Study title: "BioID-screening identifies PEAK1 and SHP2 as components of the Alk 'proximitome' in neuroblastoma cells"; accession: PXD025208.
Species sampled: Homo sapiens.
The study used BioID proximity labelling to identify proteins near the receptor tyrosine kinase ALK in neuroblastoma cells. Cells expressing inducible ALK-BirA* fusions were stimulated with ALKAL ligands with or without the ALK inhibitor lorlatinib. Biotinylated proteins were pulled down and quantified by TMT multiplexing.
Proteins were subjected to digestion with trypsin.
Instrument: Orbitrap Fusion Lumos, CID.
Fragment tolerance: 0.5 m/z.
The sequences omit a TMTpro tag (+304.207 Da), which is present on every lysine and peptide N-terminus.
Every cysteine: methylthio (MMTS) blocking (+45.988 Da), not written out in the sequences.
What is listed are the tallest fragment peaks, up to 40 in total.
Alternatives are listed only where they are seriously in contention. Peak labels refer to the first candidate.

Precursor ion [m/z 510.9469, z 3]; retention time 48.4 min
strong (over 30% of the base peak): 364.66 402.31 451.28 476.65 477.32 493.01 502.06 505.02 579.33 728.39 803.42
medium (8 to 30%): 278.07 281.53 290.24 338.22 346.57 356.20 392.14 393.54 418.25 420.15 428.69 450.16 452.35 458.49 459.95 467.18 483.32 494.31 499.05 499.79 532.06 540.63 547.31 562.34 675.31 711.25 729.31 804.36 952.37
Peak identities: 290.24 [y_2(2+)], 364.66 [y_3(2+)], 402.31 [b_4(2+)], 418.25 [b_1], 428.69 [y_4(2+)], 451.28 [y_1], 452.35 [y_1+i], 476.65 [b_5(2+)], 493.01 [y_5(2+)], 505.02 [precursor-H2O(3+)], 540.63 [b_6(2+)], 547.31 [b_2], 562.34 [y_2-NH3], 579.33 [y_2], 675.31 [b_3], 728.39 [y_3], 729.31 [y_3+i], 803.42 [b_4], 804.36 [b_4+i], 952.37 [b_5]
Match: LEQQCQK - very strong